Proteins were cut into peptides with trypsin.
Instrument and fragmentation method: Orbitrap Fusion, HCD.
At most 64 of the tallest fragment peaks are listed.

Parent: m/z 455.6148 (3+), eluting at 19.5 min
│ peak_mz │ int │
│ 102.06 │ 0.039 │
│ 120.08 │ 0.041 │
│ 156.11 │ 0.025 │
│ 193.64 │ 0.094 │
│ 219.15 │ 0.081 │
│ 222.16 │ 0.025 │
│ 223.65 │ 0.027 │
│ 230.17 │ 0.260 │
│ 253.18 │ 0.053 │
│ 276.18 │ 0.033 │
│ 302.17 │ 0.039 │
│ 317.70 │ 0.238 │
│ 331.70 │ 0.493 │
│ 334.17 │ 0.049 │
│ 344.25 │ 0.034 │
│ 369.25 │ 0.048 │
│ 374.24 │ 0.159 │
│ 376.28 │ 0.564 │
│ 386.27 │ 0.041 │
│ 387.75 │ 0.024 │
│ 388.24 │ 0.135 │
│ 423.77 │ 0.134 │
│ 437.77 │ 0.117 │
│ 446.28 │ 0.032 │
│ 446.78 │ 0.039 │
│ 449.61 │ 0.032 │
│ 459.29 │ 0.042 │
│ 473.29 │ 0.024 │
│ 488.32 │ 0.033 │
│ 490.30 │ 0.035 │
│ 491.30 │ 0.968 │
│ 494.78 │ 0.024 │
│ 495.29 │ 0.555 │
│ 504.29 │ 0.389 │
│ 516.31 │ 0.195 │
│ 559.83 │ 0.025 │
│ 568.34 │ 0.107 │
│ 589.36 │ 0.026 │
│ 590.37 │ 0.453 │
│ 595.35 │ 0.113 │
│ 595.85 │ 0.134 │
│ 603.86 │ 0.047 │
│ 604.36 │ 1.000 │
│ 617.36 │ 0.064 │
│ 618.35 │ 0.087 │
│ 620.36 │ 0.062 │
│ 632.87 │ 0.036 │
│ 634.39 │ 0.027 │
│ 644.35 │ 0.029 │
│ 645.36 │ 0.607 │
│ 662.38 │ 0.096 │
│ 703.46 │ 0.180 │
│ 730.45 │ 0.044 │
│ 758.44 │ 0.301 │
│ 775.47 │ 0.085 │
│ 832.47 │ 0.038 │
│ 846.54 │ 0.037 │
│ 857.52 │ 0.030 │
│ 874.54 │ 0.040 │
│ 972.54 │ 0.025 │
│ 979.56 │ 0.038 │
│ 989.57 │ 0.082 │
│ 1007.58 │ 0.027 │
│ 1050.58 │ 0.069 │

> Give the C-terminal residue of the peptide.
Lysine, symbol K.

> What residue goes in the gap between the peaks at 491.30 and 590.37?
The residue matching the gap of 99.07 is valine (V), residue mass 99.07.

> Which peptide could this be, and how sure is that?
[TMT6plex]-RFELVDK[TMT6plex]
Estimated probability: 0.98

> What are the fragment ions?
102.06 -> imm(E); 120.08 -> imm(F); 193.64 -> b1++; 230.17 -> intact tag; 331.70 -> b3++; 376.28 -> y1; 386.27 -> b1; 388.24 -> b4++; 437.77 -> b5++; 449.61 -> prec-H2O+++; 491.30 -> y2; 495.29 -> b6++; 516.31 -> b2-NH3; 590.37 -> y3; 634.39 -> a3; 645.36 -> b3-NH3; 662.38 -> b3; 703.46 -> y4; 758.44 -> b4-NH3; 775.47 -> b4; 846.54 -> a5; 857.52 -> b5-NH3; 874.54 -> b5; 972.54 -> b6-NH3; 979.56 -> y6; 989.57 -> b6